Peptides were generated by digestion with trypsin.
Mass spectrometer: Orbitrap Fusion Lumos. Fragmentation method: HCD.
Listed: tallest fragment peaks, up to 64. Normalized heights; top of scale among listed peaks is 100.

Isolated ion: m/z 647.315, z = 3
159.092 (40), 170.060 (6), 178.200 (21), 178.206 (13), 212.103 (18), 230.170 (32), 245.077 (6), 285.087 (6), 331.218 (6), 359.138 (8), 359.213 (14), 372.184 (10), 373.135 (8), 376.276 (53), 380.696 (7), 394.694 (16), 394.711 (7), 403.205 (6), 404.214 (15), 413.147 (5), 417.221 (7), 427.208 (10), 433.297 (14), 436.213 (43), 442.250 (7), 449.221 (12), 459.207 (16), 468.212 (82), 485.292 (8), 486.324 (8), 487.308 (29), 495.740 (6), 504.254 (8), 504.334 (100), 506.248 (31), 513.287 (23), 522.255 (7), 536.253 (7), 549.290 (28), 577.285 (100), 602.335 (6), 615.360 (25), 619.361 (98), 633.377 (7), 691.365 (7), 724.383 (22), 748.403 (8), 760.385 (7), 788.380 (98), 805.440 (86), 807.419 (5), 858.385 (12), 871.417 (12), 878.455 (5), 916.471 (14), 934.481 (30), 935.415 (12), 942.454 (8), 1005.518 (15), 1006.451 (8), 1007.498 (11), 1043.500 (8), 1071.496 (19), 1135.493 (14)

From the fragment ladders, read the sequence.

The 3+ precursor at m/z 647.315 corresponds to a neutral mass of 1938.923 Da.

y ladder from the C-terminus, baseline water + proton = 19.018:
y1 376.276: +357.258 = K(+229.16)
y2 504.334: +128.058 = Q
y3 619.361: +115.027 = D
y4 805.440: +186.079 = W
y5 934.481: +129.041 = E
y6 1005.518: +71.037 = A
Last y ion to MH+: 934.41 = a stretch of undetermined residues

From the N-terminus, the b series, with one proton (1.007) as its origin:
b1 359.213: +358.206 = E with the terminal +229.16
b2 506.248: +147.035 = M(+15.99)
b3 577.285: +71.037 = A
b5 788.380: +211.095 = tentatively N + P, order unknown
b6 935.415: +147.035 = M(+15.99)
b7 1006.451: +71.036 = A
b8 1135.493: +129.042 = E

So far the sequence reads [TMT6plex]-EM[Oxidation]A<gap 211.095>M[Oxidation]AEWDQK[TMT6plex], with masses in place of the unread parts.

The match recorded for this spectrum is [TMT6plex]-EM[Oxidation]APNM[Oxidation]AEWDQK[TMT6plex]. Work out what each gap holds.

211.095 Da is PN, whose residues add up to 211.096.
Its calculated mass is 1938.922 Da, and the precursor gives 1938.923.

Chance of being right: 0.99
Labelled peaks:
159.092 W immonium
212.103 internal PN
230.170 tag ion
331.218 a1
359.138 internal PNM[Oxidation]
359.213 b1
376.276 y1
394.711 y4-17^2
442.250 b2-64
486.324 y2-18
487.308 y2-17
504.334 y2
506.248 b2
513.287 b3-64
549.290 a3
577.285 b3
602.335 y3-17
619.361 y3
724.383 b5-64
760.385 a5
788.380 b5
805.440 y4
871.417 b6-64
916.471 y5-18
934.481 y5
935.415 b6
942.454 b7-64
1005.518 y6
1006.451 b7
1071.496 b8-64
1135.493 b8